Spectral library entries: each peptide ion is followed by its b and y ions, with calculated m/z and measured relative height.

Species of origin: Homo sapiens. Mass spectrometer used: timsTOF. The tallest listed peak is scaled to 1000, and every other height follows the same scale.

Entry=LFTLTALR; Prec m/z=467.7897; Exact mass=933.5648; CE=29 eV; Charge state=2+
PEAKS
261.160   85 <b2>
288.203   37 <y2>
359.240   70 <y3>
362.207   111 <b3>
460.288   553 <y4>
475.292   61 <b4>
573.372   450 <y5>
647.376   42 <b6>
674.420   1000 <y6>
821.488   177 <y7>

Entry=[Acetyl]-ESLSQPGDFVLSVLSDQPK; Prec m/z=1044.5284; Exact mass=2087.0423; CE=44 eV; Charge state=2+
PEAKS
372.177   971 <b3>
372.224   854 <y3>
459.209   320 <b4>
487.251   874 <y4>
574.283   447 <y5>
587.267   815 <b5>
687.367   505 <y6>
786.436   787 <y7>
873.468   767 <y8>
986.552   1000 <y9>
1085.620   524 <y10>
1215.589   650 <b11>
1501.790   874 <y14>
1514.774   689 <b14>

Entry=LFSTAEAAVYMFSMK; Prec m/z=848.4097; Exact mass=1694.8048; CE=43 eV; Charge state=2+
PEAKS
261.160   688 <b2>
348.192   520 <b3>
365.185   526 <y3>
512.254   503 <y4>
520.277   393 <b5>
643.294   277 <y5>
649.319   809 <b6>
720.356   468 <b7>
791.393   376 <b8>
806.358   659 <y6>
905.426   595 <y7>
976.463   1000 <y8>
1047.500   491 <y9>
1176.543   763 <y10>
1247.580   335 <y11>
1348.628   330 <y12>
1435.660   185 <y13>

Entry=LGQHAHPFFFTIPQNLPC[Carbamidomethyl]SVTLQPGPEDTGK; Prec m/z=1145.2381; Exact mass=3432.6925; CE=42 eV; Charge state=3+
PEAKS
436.230   671 <b4>
507.267   437 <b5>
644.326   411 <b6>
664.838   133 <y13^2>
698.862   532 <b12^2>
703.326   279 <y7>
793.380   759 <y15^2>
800.378   475 <y8>
811.417   842 <b14^2>
868.439   551 <b15^2>
924.981   861 <b16^2>
928.437   500 <y9>
973.507   785 <b17^2>
1019.499   563 <y19^2>
1041.521   411 <y10>
1053.523   222 <b18^2>
1076.041   367 <y20^2>
1097.039   532 <b19^2>
1142.569   354 <y11>
1146.573   658 <b20^2>
1197.097   633 <b21^2>
1253.639   1000 <b22^2>
1317.668   209 <b23^2>
1328.669   513 <y13>
1396.716   222 <b12>
1499.742   367 <y27^2>
1585.753   392 <y15>
1698.837   196 <y16>